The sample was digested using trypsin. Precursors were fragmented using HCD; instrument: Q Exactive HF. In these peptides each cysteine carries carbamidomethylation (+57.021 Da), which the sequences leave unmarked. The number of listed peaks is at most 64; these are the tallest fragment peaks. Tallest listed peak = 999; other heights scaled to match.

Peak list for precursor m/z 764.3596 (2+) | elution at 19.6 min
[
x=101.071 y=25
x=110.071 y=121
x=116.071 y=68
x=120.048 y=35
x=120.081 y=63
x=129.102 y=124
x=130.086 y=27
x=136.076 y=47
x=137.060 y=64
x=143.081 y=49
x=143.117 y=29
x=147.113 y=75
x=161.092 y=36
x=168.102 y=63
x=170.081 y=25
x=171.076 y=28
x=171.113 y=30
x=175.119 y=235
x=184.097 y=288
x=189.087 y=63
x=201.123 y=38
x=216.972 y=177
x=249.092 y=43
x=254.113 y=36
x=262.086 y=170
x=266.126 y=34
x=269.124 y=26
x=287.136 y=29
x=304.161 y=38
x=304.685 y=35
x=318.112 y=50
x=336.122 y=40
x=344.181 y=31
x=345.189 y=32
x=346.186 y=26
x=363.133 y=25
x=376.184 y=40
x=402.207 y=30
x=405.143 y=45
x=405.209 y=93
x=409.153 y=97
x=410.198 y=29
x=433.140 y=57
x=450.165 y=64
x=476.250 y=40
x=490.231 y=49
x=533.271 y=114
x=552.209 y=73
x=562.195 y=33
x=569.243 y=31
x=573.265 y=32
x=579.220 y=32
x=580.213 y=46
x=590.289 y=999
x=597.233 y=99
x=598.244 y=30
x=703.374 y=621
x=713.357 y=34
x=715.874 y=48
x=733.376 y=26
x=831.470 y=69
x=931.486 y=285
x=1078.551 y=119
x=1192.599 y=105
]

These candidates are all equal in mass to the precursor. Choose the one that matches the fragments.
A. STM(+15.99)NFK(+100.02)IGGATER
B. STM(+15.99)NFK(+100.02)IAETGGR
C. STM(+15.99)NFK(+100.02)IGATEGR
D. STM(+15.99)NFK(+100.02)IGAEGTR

Option A: STM(+15.99)NFK(+100.02)IGGATER.

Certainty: near certain, 99%
What each peak is:
ion	m/z
y1	175.12
y2	304.16
y3	405.21
y4	476.25
y5	533.27
y6	590.29
y7	703.37
y8	931.49
y9	1078.55
y10	1192.60
b2	189.09
b3	336.12
b4	450.17
b5	597.23
y2-NH3	287.14
y6-NH3	573.27
b2-H2O	171.08
b3-H2O	318.11
b4-NH3	433.14
b5-H2O	579.22
b5-NH3	580.21
a2	161.09
a5	569.24
internal IG-CO	143.12
internal IG	171.11
internal TM(+15.99)	249.09
internal M(+15.99)N	262.09
internal TM(+15.99)N	363.13
internal FK(+100.02)	376.18
internal M(+15.99)NF	409.15
internal NFK(+100.02)	490.23
Imm-F	120.08